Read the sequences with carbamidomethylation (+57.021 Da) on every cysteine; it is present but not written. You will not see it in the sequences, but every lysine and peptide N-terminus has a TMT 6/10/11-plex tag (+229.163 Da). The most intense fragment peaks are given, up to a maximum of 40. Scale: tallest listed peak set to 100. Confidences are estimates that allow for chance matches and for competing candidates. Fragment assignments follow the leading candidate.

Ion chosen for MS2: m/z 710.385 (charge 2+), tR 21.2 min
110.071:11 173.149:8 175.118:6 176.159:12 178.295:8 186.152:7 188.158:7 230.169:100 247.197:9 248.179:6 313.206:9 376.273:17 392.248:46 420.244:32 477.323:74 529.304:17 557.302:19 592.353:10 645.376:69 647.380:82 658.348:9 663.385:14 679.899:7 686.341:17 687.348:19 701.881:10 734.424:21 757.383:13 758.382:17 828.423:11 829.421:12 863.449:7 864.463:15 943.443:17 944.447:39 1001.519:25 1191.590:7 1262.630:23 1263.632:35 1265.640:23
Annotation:
mz,ion
376.27,y1 +K
477.32,y2 +T
592.35,y3 +D
663.39,y4 +A
734.42,y5 +A
420.24,b1 +W[+3.9949]
557.30,b2 +H
686.34,b3 +E
757.38,b4 +A
828.42,b5 +A
943.44,b6 +D
645.38,y4-18
392.25,a1
529.30,a2
658.35,a3
701.88,precursor-17(2+)
110.07,imm. H
230.17,whole tag
Candidate: W[+3.9949]HEAADTK, 90%
Molecular formula: C57[13C]8H100N14[15N]2O19
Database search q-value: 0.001
Neutral mass: 1418.755 Da
Order not shown by the fragments: none

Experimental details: The study's record names Homo sapiens and Mus musculus. Conditions of this sample: method: TMT isobaric labelling, high pH reversed-phase fractionation, nanoLC-MS/MS DDA; fraction: fraction 11. Enzymatic digestion was performed using trypsin. Which fragmentation method? HCD.